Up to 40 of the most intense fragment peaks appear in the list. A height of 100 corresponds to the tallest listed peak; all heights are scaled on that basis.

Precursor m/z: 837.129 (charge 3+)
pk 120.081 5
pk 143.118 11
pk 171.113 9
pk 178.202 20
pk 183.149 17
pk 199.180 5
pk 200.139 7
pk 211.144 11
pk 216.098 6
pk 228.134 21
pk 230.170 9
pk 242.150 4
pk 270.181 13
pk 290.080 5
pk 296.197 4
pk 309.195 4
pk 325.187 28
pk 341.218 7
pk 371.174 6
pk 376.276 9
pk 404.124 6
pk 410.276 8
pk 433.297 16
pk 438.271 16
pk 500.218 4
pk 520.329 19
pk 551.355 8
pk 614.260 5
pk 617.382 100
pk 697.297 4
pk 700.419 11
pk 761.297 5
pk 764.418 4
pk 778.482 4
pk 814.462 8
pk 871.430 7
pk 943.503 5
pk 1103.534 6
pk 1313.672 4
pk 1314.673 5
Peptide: LNLPINIIGLAPLC[+57.0215]ENM[+15.9949]PSGK[+229.1629] - 99%
Molecular formula: C108[13C]4H190N27[15N]O32S2
Calculated mass: 2508.3647 Da
Bond coverage: 10 of 20
Taxon: Mus musculus
Order taken from the database: L1-N2, N6-I7, I8-N16
Ion assignments: 376.276 (y1 +K[+229.1629]), 433.297 (y2 +G), 520.329 (y3 +S), 617.382 (y4 +P), 309.195 (y4++), 764.418 (y5 +M[+15.9949]), 228.134 (b2 +LN), 341.218 (b3 +L), 438.271 (b4 +P), 551.355 (b5 +I), 778.482 (b7 +NI), 700.419 (y5-CH4SO), 814.462 (y6-CH4SO), 943.503 (y7-CH4SO), 1103.534 (y8-CH4SO), 1313.672 (y10-CH4SO), 200.139 (a2), 410.276 (a4), 143.118 (internal IG-CO), 171.113 (internal IG), 183.149 (internal LP-CO), 211.144 (internal LP), 242.150 (internal GLA), 290.080 (internal C[+57.0215]E), 325.187 (internal NLP), 371.174 (internal PLC[+57.0215]), 404.124 (internal C[+57.0215]EN), 500.218 (internal PLC[+57.0215]E), 614.260 (internal PLC[+57.0215]EN), 761.297 (internal PLC[+57.0215]ENM[+15.9949]), 230.170 (intact tag), 1314.673 (y10-CH4SO M+1)

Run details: Taxon: Mus musculus. Recorded for this sample: run type: fraction series; material: liver; genotype: Hlcs floxed; time: 24 h fasted; tmt mix: eGFP-injected control and iCre-injected Hlcs liver knockout; fraction: 12. For digestion, trypsin was used. Fragmentation: HCD; instrument: Orbitrap Fusion Lumos.